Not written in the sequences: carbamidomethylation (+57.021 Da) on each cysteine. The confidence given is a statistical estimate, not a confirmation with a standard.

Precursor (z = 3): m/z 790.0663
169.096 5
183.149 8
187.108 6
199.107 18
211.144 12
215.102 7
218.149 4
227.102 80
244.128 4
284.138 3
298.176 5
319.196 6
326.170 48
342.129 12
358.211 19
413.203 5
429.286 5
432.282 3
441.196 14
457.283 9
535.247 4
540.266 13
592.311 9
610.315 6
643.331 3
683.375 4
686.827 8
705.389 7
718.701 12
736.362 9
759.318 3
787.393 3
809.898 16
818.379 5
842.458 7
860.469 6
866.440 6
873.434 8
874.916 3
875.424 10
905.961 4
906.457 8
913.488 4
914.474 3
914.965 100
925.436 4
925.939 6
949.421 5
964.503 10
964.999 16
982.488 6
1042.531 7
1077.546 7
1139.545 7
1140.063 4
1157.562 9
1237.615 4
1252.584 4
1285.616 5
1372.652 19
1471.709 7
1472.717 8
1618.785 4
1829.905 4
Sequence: VDPEVPLFVSQDEAHLCLTAK
Chance of being right: 99%
Formula: C105H166N26O34S | Theoretical neutral mass: 2367.1780 Da | Explained intensity: 83% | Cleavages seen: 17 of 20 | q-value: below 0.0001 | Protein match: Family 31 glucosidase KIAA1161 (NEZAVI_LOCUS15008, A0A9P0HS96) | Position in protein: 186-206 | Taxon: Nezara viridula | Observed mass: 2367.177 Da
Peak assignments: 218.149: y(2) | 319.196: y(3) | 432.282: y(4) | 592.311: y(5) | 705.389: y(6) | 842.458: y(7) | 913.488: y(8) | 1042.531: y(9) | 1157.562: y(10) | 1285.616: y(11) | 1372.652: y(12) | 686.827: y(12)++ | 1471.709: y(13) | 736.362: y(13)++ | 1618.785: y(14) | 809.898: y(14)++ | 866.440: y(15)++ | 914.965: y(16)++ | 964.503: y(17)++ | 1077.546: y(19)++ | 718.701: y(19)+++ | 215.102: b(2) | 441.196: b(4) | 540.266: b(5) | 1139.545: y(10)-H2O | 905.961: y(16)-H2O++ | 906.457: y(16)-NH3++ | 187.108: a(2) | 413.203: a(4) | 183.149: internal PL-CO | 199.107: internal PE-CO | 211.144: internal PL | 227.102: internal PE | 326.170: internal PEV | 342.129: internal DPE | 358.211: internal PLF | 457.283: internal VPLF | 683.375: internal PEVPLF | 964.999: y(17)++ 13C | 1472.717: y(13) 13C

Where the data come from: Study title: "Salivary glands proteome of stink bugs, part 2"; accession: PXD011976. Organism of origin: Nezara viridula. Sample conditions: material: salivary glands; sex and stage: mature female; extract: soluble protein extract, trypsin digest. The proteins were cleaved with trypsin. Measured on Q Exactive Plus.